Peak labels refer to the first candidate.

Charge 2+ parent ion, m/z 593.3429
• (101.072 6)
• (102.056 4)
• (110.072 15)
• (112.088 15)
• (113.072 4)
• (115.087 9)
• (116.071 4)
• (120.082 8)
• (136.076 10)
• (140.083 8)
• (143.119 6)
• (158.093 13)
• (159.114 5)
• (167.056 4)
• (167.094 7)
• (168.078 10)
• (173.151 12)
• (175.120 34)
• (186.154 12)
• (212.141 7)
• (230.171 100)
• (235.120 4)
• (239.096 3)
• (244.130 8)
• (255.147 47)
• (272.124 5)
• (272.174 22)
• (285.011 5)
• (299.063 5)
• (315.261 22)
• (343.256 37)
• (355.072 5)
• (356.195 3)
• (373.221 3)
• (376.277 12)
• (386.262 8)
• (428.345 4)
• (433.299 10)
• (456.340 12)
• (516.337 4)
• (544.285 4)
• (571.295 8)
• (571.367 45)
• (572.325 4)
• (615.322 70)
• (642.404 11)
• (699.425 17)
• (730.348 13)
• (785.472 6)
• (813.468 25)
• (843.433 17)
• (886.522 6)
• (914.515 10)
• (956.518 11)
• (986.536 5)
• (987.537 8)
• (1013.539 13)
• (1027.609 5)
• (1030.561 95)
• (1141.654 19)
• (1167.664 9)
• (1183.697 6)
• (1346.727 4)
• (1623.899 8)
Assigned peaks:
y1 +R: 175.120
y2 +P: 272.174
y3 +T: 373.221
y5 +GN: 544.285
y6 +A: 615.322
y7 +D: 730.348
y8 +I: 843.433
b1 +[TMT6plex]-L: 343.256
b2 +I: 456.340
b3 +D: 571.367
b4 +A: 642.404
b5 +G: 699.425
b6 +N: 813.468
b7 +T: 914.515
y1-NH3: 158.093
y2-NH3: 255.147
y3-NH3: 356.195
a1: 315.261
a2: 428.345
a6: 785.472
a7: 886.522
imm. R-NH3: 112.088
tag ion: 230.171
Peptide call: [TMT6plex]-LIDAGNTPR (prob. 99%)
Molecular formula: C48[13C]4H89N14[15N]O16
Monoisotopic mass: 1184.6716 Da
Mass error: -0.3 ppm
Matched intensity: 58%
Protein's organism: Cupriavidus necator

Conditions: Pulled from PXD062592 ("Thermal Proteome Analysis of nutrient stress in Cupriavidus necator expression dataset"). This one is from Cupriavidus necator H16. Experimental condition: strain: H16; material: cells. Digested with trypsin. Acquired on Q Exactive. Processing: isotope clusters collapsed and converted to charge 1; other peaks left as measured.